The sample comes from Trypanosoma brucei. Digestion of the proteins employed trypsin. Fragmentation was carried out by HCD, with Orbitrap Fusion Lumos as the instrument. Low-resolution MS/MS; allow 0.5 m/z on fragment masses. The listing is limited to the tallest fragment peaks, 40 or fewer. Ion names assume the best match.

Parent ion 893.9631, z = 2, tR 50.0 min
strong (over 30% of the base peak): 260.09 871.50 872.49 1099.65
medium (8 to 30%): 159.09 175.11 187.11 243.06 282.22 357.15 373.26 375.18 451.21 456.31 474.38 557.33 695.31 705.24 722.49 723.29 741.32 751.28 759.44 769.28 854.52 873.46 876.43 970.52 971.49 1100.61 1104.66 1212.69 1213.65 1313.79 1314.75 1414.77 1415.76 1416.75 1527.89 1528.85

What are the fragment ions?
871.50,y(7)
1099.65,y(9)
260.09,b(2)
872.49,y(7) isotope
1212.69,y(10)
1100.61,y(9) isotope
1414.77,y(12)
1314.75,y(11) isotope
1313.79,y(11)
970.52,y(8)
1415.76,y(12) isotope
373.26,b(3)
1213.65,y(10) isotope
1527.89,y(13)
557.33,b(5)-H2O
1528.85,y(13) isotope
175.11,y(1)
456.31,b(4)-H2O
451.21,y(3)
854.52,y(7)-NH3
474.38,b(4)

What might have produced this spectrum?
VC[Carbamidomethyl]LTTIEVPGHEYLR [near certain]